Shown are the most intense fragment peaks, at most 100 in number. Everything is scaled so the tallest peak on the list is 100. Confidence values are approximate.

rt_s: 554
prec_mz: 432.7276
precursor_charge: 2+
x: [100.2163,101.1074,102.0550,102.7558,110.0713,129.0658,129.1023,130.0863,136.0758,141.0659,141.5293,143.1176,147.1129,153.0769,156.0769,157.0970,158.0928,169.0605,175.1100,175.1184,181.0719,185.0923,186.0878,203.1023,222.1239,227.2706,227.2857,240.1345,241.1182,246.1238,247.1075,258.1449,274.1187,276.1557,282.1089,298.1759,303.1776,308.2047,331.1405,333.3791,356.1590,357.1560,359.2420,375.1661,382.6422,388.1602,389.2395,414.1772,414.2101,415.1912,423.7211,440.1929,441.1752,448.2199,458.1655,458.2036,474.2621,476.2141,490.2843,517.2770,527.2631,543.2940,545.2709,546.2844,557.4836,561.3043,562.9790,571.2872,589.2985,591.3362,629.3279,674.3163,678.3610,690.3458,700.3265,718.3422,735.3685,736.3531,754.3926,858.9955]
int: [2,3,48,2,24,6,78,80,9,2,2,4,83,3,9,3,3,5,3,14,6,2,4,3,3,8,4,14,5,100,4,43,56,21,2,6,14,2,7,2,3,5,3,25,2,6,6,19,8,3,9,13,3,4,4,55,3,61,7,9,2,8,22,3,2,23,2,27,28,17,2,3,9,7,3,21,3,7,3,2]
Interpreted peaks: y1 +K = 147.1129 | y2 +E = 276.1557 | y3 +I = 389.2395 | y4 +T = 490.2843 | b3 +TWS = 375.1661 | b4 +T = 476.2141 | b5 +I = 589.2985 | b6 +E = 718.3422 | y1-H2O = 129.1023 | y1-NH3 = 130.0863 | y2-H2O = 258.1449 | b3-H2O = 357.1560 | b4-H2O = 458.2036 | b5-H2O = 571.2872 | b6-H2O = 700.3265 | a4 = 448.2199 | a5 = 561.3043 | a6 = 690.3458 | precursor-H2O++ = 423.7211 | internal WS-CO = 246.1238 | internal WS = 274.1187 | imm K = 101.1074 | imm E = 102.0550
Peptide: TWSTIEK
Assignment confidence: moderate, 75%
Not ruled out: another sequence or form - very weak, 25%

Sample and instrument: Proteins were digested with trypsin. The peptide ions were fragmented by HCD.